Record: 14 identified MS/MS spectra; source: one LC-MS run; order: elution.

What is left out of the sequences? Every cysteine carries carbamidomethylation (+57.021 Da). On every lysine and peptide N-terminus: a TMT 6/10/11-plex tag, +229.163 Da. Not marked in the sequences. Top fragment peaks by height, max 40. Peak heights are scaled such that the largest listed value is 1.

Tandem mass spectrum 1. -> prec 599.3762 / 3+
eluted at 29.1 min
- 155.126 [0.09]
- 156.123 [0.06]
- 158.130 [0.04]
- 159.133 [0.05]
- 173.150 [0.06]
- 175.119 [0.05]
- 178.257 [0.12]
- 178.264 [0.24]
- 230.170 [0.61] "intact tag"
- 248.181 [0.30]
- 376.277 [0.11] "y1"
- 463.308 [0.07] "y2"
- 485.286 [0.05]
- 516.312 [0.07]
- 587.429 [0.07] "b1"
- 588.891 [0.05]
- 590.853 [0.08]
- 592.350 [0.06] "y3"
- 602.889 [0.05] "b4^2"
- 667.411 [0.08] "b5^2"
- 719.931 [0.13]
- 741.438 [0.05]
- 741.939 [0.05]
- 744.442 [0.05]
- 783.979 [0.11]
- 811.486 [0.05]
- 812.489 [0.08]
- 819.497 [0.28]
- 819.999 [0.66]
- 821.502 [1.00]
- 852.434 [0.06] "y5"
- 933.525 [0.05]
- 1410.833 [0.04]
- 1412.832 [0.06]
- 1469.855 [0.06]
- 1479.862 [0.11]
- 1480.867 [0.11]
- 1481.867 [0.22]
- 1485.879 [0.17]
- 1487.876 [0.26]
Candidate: KKMEESK (probable)
Mods: only the fixed ones | Precursor error: +1.1 ppm

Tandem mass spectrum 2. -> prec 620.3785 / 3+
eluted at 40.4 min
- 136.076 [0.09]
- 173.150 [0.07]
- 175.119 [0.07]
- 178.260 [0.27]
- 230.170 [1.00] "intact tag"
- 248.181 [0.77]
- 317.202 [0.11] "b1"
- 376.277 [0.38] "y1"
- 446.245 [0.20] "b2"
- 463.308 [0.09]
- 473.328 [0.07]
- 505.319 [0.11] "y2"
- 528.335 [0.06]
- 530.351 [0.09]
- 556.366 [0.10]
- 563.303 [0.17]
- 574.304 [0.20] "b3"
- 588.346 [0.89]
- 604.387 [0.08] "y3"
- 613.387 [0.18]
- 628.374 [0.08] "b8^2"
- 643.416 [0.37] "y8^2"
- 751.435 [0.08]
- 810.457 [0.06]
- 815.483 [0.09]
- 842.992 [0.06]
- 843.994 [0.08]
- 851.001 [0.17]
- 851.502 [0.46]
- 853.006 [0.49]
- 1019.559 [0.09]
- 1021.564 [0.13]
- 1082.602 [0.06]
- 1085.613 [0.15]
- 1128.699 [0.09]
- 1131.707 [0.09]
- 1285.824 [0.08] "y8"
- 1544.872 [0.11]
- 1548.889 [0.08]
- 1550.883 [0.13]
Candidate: SEQPGGLKVEK (confident)
Mods: only the fixed ones | Precursor error: +0.2 ppm

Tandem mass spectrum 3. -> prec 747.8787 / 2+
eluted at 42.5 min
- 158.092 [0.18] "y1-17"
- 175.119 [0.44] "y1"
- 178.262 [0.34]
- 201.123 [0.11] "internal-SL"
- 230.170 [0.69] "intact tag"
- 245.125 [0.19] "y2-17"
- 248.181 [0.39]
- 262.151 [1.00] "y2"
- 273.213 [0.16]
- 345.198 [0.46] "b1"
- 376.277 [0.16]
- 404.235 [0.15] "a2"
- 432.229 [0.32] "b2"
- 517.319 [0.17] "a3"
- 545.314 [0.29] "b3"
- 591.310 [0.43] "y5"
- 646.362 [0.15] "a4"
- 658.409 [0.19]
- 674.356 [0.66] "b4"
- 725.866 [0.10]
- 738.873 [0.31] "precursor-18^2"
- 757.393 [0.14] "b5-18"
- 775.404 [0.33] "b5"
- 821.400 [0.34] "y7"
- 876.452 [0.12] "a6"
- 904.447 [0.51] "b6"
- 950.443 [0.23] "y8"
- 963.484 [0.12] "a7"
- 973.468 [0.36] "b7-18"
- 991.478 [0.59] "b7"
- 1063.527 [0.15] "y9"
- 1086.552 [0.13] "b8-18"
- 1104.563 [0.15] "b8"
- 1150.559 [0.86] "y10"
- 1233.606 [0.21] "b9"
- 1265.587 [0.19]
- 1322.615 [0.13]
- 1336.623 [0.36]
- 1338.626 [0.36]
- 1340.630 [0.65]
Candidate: DSLETESLESR (confident)
Mods: only the fixed ones | Precursor error: +1.1 ppm

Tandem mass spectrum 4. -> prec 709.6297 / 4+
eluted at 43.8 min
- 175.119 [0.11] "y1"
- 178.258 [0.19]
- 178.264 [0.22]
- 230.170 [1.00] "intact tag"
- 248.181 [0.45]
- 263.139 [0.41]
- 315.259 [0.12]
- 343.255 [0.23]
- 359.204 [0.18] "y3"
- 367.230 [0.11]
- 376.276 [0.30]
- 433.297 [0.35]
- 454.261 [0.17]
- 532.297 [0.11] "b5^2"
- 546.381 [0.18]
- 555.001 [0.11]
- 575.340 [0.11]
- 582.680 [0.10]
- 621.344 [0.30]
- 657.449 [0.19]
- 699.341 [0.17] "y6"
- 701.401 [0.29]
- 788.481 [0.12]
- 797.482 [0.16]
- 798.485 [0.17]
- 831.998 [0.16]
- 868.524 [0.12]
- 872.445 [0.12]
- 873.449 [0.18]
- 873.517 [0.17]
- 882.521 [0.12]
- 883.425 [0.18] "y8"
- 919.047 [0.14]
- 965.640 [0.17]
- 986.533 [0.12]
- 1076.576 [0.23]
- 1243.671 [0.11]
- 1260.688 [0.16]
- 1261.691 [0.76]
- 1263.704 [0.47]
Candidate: KTEMDKSPFNSPSPQDSPR (probable)
Mods: only the fixed ones | Precursor error: +2.0 ppm

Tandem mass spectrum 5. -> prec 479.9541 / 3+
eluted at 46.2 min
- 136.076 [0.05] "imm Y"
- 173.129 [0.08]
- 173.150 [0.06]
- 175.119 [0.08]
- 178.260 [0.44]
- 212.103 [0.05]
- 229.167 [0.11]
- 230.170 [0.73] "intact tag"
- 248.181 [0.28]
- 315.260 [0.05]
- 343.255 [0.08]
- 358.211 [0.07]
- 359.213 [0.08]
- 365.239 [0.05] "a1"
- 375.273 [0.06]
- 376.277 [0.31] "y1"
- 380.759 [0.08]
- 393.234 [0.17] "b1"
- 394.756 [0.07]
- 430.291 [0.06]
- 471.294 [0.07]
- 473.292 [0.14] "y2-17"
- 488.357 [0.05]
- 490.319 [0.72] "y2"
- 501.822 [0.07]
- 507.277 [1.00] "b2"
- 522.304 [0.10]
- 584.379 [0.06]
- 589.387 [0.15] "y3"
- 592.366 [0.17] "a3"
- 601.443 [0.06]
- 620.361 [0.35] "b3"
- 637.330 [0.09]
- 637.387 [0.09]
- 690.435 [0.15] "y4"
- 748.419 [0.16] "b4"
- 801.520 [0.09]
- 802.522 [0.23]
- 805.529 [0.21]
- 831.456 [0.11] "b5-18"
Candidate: YNLQTVNK (confident)
Mods: only the fixed ones | Precursor error: +0.8 ppm

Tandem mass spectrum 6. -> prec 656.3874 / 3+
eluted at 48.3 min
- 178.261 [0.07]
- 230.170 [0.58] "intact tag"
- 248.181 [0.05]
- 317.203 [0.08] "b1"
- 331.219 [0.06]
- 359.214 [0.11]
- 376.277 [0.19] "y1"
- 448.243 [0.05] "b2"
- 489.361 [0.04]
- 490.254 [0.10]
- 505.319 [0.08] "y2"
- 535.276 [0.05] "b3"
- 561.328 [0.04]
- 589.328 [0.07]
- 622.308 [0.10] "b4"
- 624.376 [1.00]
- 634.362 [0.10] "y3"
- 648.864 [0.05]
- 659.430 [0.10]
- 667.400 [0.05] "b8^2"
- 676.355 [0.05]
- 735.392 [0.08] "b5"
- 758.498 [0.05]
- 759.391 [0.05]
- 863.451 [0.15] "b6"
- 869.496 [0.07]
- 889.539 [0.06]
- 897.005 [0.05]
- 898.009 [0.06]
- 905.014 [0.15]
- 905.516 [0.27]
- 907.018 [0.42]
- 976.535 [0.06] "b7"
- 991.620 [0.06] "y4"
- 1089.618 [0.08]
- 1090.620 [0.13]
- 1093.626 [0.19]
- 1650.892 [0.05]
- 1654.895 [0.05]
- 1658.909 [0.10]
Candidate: SMSSLQIKEEK (confident)
Mods: only the fixed ones | Precursor error: +1.3 ppm

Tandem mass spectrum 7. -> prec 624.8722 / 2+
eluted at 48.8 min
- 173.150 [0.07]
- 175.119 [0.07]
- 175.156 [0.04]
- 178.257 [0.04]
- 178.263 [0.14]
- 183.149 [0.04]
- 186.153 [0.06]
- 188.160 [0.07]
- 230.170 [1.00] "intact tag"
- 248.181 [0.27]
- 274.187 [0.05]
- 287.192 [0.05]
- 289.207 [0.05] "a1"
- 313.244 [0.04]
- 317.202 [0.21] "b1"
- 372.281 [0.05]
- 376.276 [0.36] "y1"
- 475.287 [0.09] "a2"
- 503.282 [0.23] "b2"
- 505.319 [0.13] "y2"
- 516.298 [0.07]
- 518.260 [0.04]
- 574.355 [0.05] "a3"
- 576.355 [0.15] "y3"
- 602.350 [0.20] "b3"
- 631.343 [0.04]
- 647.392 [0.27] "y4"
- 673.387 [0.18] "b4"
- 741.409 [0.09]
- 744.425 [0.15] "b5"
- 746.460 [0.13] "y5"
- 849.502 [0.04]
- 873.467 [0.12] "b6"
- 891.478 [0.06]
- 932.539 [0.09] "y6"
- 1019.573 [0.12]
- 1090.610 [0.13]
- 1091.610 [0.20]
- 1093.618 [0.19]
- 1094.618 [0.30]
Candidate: SWVAAEK (confident)
Mods: only the fixed ones | Precursor error: +1.5 ppm

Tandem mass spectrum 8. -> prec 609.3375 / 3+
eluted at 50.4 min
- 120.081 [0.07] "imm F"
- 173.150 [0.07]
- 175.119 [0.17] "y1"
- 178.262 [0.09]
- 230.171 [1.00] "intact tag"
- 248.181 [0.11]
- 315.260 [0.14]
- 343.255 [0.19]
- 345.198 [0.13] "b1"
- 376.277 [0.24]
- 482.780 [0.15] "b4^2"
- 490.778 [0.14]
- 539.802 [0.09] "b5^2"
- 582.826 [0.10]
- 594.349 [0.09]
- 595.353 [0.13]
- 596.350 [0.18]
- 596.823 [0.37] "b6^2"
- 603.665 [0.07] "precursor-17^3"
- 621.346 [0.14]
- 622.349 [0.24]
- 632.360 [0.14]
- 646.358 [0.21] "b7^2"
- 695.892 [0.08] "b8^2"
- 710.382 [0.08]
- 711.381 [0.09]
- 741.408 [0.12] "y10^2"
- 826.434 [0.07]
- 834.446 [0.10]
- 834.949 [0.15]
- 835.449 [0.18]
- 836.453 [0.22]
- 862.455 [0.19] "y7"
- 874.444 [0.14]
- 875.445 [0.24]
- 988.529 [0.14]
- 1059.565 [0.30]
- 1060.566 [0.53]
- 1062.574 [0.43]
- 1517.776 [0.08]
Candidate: DFKDNNVVFNR (confident)
Mods: only the fixed ones | Precursor error: +1.0 ppm

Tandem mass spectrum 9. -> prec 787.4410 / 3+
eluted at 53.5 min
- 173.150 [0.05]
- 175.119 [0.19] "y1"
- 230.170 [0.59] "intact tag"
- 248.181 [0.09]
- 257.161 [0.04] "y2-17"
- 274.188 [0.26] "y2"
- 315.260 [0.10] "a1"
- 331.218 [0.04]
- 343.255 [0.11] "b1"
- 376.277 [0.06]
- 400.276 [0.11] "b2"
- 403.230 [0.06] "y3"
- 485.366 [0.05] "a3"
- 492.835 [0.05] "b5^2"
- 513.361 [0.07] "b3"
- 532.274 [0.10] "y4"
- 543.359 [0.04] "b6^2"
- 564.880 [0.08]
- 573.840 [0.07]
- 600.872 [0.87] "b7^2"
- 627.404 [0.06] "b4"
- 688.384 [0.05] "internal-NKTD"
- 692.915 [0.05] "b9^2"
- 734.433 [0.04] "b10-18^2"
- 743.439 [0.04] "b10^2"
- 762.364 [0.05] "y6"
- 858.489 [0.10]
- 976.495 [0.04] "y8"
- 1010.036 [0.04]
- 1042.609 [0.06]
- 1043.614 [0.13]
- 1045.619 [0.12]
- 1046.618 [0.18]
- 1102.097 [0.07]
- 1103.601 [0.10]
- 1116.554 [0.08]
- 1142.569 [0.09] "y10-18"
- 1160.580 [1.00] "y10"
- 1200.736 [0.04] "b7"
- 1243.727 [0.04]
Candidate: LGINKTDPSTLTEEEVR (confident)
Mods: only the fixed ones | Precursor error: +0.5 ppm

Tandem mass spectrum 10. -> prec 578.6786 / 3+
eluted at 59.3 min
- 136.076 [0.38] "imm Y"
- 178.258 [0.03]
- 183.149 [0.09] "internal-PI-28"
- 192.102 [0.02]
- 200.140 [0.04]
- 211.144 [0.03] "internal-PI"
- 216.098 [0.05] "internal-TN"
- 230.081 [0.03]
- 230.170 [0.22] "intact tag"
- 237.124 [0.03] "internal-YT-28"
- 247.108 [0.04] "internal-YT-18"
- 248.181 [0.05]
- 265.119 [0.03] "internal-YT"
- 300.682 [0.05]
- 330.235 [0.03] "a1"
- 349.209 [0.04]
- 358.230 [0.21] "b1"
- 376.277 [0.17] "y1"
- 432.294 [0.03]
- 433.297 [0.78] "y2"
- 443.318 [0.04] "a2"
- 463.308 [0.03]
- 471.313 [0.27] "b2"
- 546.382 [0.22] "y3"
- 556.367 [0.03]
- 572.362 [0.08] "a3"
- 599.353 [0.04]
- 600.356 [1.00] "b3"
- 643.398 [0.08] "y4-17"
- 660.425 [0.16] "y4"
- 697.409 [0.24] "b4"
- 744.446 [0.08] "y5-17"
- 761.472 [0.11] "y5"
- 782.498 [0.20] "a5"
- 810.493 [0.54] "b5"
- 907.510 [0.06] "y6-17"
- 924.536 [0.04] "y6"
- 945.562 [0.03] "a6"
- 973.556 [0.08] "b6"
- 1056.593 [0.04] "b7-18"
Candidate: QLEPIYTNLGK (confident)
Mods: only the fixed ones | Precursor error: +0.6 ppm

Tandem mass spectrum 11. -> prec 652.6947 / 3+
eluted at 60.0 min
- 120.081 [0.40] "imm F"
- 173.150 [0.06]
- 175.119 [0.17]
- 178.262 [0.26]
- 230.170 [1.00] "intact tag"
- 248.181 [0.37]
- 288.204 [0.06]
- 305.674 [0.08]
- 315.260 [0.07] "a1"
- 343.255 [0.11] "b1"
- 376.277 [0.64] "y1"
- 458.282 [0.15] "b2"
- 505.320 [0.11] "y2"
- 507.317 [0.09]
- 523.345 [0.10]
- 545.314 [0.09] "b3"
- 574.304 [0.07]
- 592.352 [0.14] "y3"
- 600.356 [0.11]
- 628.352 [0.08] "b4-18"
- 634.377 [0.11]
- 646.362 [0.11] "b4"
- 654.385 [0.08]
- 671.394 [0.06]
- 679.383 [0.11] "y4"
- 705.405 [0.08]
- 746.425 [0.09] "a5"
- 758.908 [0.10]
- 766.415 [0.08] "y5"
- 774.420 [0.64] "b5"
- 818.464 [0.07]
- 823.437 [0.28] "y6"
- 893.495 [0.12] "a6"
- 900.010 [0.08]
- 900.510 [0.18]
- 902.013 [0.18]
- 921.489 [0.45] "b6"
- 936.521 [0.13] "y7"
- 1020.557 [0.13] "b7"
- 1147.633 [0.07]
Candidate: LDSTQFVLGSSSEK (confident)
Mods: only the fixed ones | Precursor error: +0.3 ppm

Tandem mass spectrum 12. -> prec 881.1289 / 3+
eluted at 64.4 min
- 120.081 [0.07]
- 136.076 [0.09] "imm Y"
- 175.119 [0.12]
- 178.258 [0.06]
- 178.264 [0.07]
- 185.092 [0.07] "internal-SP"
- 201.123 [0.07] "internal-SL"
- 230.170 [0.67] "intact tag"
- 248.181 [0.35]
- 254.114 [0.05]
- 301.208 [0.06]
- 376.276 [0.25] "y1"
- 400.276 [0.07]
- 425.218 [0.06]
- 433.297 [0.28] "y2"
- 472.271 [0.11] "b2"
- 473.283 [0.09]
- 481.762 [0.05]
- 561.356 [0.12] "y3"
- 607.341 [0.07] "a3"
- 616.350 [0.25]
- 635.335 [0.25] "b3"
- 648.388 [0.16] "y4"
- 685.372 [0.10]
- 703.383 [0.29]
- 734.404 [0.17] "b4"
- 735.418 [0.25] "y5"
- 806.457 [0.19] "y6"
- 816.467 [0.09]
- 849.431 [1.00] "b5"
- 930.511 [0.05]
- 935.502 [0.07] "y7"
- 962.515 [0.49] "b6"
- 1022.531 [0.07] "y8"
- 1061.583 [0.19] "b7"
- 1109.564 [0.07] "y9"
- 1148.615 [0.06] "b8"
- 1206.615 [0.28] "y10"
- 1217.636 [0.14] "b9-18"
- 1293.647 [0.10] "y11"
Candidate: QNYVDLVSSLSPSSEASSQGK (confident)
Mods: only the fixed ones | Precursor error: +0.0 ppm

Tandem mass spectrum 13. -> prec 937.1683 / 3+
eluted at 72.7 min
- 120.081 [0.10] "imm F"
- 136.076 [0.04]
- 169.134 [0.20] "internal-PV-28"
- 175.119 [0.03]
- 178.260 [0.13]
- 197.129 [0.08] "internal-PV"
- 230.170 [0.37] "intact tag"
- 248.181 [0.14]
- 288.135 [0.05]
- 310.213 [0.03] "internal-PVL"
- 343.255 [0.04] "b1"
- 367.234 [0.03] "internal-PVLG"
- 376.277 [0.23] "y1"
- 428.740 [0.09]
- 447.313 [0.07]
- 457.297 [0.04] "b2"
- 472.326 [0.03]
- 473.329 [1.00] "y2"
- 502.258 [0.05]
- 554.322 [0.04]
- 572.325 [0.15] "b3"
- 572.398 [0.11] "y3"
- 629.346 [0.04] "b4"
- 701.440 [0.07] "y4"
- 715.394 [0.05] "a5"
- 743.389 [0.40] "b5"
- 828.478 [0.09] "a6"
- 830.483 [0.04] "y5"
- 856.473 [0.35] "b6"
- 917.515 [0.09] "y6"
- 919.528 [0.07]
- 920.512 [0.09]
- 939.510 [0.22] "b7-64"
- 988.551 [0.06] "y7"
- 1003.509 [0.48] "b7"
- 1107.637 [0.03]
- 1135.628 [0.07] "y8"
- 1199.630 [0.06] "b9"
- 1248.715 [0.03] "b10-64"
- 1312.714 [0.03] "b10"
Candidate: LNDGNLM[Oxidation]PVLGFGTFASEEVPK (confident)
Mods: oxidation on M7 | Precursor error: +2.0 ppm

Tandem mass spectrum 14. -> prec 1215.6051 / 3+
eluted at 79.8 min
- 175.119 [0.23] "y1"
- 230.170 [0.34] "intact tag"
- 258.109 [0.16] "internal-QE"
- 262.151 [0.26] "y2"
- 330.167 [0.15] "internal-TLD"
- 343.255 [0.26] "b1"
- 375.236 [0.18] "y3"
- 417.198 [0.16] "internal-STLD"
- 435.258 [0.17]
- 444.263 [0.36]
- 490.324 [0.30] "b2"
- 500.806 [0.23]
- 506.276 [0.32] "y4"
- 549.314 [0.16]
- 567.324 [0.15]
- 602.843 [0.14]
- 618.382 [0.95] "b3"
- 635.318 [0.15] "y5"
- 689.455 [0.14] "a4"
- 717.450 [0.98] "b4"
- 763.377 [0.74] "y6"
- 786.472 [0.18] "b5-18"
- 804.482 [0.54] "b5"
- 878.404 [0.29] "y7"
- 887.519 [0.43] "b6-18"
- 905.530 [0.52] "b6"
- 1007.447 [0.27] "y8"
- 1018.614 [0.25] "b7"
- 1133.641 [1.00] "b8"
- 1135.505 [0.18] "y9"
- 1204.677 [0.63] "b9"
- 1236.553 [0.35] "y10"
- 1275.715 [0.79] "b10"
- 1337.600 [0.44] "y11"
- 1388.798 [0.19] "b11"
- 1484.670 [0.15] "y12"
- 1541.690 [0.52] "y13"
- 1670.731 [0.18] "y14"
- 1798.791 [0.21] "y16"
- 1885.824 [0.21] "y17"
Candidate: LFQVSTLDAALSGNLSGAEGFTTQEDQEMLSR (confident)
Mods: only the fixed ones | Precursor error: +1.5 ppm

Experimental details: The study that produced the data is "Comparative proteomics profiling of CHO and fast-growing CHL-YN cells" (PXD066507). The origin of the sample is Cricetulus griseus. The sample: tmt channels: CHO-K1-IgG cells, CHL-YN-IgG cells, lung tissue (triplicates); fraction: 12. Protease used: trypsin. Spectra were acquired by HCD fragmentation; the instrument was Orbitrap Fusion Lumos.